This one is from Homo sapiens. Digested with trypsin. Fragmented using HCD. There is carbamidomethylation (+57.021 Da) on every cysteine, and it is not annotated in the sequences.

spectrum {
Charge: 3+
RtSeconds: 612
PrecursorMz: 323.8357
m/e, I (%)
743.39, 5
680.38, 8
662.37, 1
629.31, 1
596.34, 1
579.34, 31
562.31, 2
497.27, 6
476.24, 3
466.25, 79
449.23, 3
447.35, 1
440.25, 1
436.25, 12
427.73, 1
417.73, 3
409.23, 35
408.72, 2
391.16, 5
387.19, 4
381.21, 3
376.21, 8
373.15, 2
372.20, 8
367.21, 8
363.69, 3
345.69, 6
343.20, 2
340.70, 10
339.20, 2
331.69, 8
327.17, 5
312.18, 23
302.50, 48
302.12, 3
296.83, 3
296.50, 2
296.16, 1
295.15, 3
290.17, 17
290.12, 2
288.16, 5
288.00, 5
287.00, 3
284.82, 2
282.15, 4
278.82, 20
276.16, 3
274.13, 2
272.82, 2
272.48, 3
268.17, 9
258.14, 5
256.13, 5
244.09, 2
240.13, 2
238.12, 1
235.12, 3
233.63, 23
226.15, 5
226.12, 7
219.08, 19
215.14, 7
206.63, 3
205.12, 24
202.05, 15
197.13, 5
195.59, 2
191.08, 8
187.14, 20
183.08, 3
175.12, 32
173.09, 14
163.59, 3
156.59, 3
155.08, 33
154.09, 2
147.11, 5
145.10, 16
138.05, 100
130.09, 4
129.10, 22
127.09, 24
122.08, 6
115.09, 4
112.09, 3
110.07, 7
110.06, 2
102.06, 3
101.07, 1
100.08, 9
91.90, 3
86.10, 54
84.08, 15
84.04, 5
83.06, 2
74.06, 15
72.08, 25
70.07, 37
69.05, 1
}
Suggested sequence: AM(ox)ATLGPHR (almost certain, 99%)
Formula: C40H68N14O12S
Calculated monoisotopic mass: 968.4862 Da
Precursor mass error: -0.9 ppm
Intensity explained: 62%
Backbone bonds with an ion: 7 of 8
From protein: Breast cancer metastasis-suppressor 1-like protein (BRMS1L, Q5PSV4)
Residues: 230-238
Taxon: Homo sapiens
Measured neutral mass: 968.485 Da
Explained peaks: 466.25 = y4+, 86.10 = imm(L/I), 302.50 = parent-CH4SO+++, 70.07 = imm(P), 409.23 = y3+, 155.08 = b2-CH4SO+, 175.12 = y1+, 579.34 = y5+, 205.12 = y3++, 233.63 = y4++, 312.18 = y2+, 187.14 = internal TL-CO, 219.08 = b2+, 290.17 = y5++, 145.10 = internal AT-CO, 74.06 = imm(T), 173.09 = internal AT, 340.70 = y6++, 268.17 = internal LGP, 376.21 = y7++, 680.38 = y6+, 191.08 = a2+, 367.21 = y7-H2O++, 331.69 = y6-H2O++, 226.12 = b3-CH4SO+, 110.07 = imm(H), 215.14 = internal TL, 497.27 = b6-CH4SO+, 327.17 = b4-CH4SO+, 391.16 = b4+, 197.13 = internal TL-H2O, 112.09 = imm(R-NH3), 156.59 = y2++, 235.12 = internal PH, 449.23 = y4-NH3+, 295.15 = y2-NH3+, 290.12 = b3+, 343.20 = internal ATLG, 373.15 = b4-H2O+, 562.31 = y5-NH3+, 440.25 = b5-CH4SO+, 662.37 = y6-H2O+